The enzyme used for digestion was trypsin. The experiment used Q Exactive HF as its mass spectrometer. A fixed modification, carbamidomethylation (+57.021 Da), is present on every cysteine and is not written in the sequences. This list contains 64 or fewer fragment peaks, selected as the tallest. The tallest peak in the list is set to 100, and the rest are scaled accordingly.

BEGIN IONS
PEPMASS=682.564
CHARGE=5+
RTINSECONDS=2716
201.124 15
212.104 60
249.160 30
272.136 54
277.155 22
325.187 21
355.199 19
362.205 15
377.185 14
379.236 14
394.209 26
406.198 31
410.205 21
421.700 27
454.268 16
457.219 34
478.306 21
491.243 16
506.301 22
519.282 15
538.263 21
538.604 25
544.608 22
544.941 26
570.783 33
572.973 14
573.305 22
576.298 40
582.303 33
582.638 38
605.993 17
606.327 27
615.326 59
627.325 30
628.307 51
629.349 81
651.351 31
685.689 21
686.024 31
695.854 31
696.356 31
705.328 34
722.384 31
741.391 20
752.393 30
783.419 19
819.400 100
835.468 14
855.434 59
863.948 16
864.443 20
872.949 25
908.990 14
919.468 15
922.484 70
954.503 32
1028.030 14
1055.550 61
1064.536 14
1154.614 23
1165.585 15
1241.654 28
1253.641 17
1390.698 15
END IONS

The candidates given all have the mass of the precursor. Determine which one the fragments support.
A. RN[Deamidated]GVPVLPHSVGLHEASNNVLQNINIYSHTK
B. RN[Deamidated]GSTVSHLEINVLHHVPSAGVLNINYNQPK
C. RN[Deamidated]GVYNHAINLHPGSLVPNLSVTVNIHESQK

Candidate C. Matching b and y ions: 4 for A, 1 for B and 27 for C.

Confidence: 90%
Lower-ranked matches: RNGVYN[Deamidated]HAINLHPGSLVPNLSVTVNIHESQK (confidence 5%)
Explained peaks for the first candidate:
201.124	internal SL
212.104	internal PN
272.136	b2
325.187	internal PNL
355.199	internal PGSL
362.205	y3
377.185	internal VYN
421.700	b7++
454.268	internal PGSLV
457.219	b8++
491.243	y4
544.608	b15+++
544.941	b15+++ iso1
570.783	b10++
582.303	b16+++
582.638	b16+++ iso1
615.326	b17+++
627.325	b11++
628.307	y5
685.689	b19+++
686.024	b19+++ iso1
695.854	b12++
696.356	b12++ iso1
705.328	b6
741.391	y6
752.393	b21+++
783.419	y14++
855.434	y7
863.948	b16-H2O++
864.443	b16-NH3++
872.949	b16++
922.484	b17++
954.503	y8
1028.030	b19++
1055.550	y9
1154.614	y10
1241.654	y11
1253.641	b11
1390.698	b12